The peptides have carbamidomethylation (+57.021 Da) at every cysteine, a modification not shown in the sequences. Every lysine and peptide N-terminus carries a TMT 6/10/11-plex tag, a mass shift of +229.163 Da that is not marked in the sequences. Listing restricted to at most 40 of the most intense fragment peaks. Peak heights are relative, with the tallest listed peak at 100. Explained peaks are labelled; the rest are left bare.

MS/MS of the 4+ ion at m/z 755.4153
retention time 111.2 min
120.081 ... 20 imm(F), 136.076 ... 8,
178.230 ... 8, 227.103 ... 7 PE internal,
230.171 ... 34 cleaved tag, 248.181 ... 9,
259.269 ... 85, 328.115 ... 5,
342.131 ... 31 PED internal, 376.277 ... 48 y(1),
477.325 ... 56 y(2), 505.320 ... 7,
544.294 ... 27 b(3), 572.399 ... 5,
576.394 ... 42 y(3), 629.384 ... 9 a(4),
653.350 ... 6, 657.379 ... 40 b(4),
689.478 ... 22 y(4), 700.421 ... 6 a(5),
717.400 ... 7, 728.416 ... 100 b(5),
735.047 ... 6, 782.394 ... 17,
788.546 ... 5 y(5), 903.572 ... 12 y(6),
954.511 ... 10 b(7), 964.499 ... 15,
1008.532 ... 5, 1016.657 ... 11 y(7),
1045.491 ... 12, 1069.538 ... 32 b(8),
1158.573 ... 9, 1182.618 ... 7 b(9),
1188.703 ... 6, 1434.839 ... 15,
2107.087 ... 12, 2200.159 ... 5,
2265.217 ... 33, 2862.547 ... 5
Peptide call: GQEIAPEDLSASFQNSVIDVLVTK
Confidence: 0.99
Not ruled out: nothing close
Formula: C128[13C]8H222N30[15N]2O44
Calculated monoisotopic mass: 3017.6327 Da
Mass error: -0.2 ppm
Share of listed intensity explained: 65%
Backbone bonds with an ion: 13 of 23
Species: Bacillus subtilis
Measured neutral mass: 3017.632 Da
Residues the ladder does not order: G1-E3, P6-E7, S10-V17

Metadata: Derived from Bacillus subtilis PY79. Experimental condition: strain: PY79; material: mature spores; extract: high pH reversed-phase peptide fraction; fraction: 5. The proteins underwent trypsin digestion. Which instrument? Orbitrap Fusion.